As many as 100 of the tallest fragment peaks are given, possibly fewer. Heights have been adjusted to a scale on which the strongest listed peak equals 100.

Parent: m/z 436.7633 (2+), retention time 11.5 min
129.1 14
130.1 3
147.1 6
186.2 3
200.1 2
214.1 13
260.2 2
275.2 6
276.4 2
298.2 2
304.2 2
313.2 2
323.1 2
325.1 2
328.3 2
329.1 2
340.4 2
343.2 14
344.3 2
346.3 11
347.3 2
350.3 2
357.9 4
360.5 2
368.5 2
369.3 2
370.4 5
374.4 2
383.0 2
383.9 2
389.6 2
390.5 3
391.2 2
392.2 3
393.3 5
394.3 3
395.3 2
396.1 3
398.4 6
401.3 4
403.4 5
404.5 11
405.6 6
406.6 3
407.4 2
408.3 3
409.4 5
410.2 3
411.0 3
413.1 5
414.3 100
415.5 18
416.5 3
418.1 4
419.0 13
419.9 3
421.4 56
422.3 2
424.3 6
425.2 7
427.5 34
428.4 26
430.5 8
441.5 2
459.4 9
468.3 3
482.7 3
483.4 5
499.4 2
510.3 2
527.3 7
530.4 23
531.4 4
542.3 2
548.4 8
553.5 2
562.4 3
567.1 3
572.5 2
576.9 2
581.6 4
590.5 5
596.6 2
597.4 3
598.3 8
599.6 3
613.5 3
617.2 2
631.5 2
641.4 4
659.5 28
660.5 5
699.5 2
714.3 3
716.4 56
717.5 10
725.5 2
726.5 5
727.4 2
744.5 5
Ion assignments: y1 147.1 | y2 275.2 | y3 346.3 | y4 459.4 | y5 530.4 | y6 659.5 | y7 716.4 | b2 214.1 | b3 343.2 | b4 414.3 | b5 527.3 | b6 598.3 | b7 726.5 | y6-H2O 641.4 | y7-NH3 699.5 | a2 186.2 | a1 or y1-H2O 129.1 | parent-H2O²⁺ 427.5 | b4 isotope 415.5 | y5 isotope 531.4 | y6 isotope 660.5 | y7 isotope 717.5 | b7 isotope 727.4
Assignment: (+57.02)-VGEAIAKK, 85%
Modified residues: carbamidomethylation on the N-terminus | Theoretical neutral mass: 871.5127 Da | Precursor error: -0.8 ppm | Protein: Large ribosomal subunit protein uL18 (rplR, A6QJ76) | Observed mass: 871.512 Da

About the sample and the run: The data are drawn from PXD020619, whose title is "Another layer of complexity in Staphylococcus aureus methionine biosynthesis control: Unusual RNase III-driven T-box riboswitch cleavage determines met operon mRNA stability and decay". The sample under study is from Staphylococcus aureus subsp. aureus str. Newman. Experimental condition: strain: Newman; material: cells; medium: chemically defined medium without methionine; treatment: methionine addition after methionine deprivation; dose: 10 mM methionine; time: 60 min after methionine addition; method: Orbitrap Elite, label-free. The protein sample was treated with trypsin for digestion. Ion dissociation was performed by CID. Fragments were measured at unit resolution, so match them within 0.5 m/z.